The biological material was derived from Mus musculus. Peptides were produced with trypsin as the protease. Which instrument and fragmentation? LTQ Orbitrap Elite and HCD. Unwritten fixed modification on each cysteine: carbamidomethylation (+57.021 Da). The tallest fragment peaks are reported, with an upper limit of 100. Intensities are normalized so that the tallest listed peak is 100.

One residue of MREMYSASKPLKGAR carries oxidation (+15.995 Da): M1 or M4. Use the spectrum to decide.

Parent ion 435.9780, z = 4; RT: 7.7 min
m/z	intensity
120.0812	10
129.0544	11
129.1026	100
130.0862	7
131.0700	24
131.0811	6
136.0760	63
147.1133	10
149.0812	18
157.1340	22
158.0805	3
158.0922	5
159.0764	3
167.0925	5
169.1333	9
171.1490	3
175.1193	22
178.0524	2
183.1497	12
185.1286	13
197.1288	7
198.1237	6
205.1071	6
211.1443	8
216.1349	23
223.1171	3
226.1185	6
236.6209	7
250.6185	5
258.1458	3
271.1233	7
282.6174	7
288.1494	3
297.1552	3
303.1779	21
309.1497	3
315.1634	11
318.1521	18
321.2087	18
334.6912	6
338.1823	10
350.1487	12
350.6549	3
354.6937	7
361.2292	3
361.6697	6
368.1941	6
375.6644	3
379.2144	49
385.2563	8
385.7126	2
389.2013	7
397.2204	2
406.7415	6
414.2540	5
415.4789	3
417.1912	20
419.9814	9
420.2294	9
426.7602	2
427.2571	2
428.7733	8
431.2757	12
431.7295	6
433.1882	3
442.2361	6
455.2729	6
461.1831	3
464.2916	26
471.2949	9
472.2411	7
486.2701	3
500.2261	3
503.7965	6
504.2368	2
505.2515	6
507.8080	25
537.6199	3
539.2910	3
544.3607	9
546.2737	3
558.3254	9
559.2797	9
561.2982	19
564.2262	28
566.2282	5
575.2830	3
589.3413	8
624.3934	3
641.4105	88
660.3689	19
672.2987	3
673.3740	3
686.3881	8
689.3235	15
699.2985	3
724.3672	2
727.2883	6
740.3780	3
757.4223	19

The modification is on M4: MREM(ox)YSASKPLKGAR. b_2 at 288.1494, b_3 at 417.1912 and y_12(3+) at 442.2361 will fit M4 but will not fit M1.

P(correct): 0.95
Peak assignments: Imm-Y = 136.0760, y_1-17 = 158.0922, y_1 = 175.1193, b_2-17 = 271.1233, b_4(2+) = 282.6174, b_2 = 288.1494, y_3 = 303.1779, y_6(2+) = 321.2087, y_7(2+) = 385.2563, a_3 = 389.2013, b_3 = 417.1912, p-64(4+) = 419.9814, p-64(4+) M+1 = 420.2294, y_8(2+) = 428.7733, y_4 = 431.2757, int. REM(ox) = 433.1882, y_12(3+) = 442.2361, y_9(2+) = 464.2916, b_4-64 = 500.2261, y_10(2+) = 507.8080, y_5 = 544.3607, b_4 = 564.2262, y_11(2+) = 589.3413, y_6 = 641.4105, a_5 = 699.2985, b_5 = 727.2883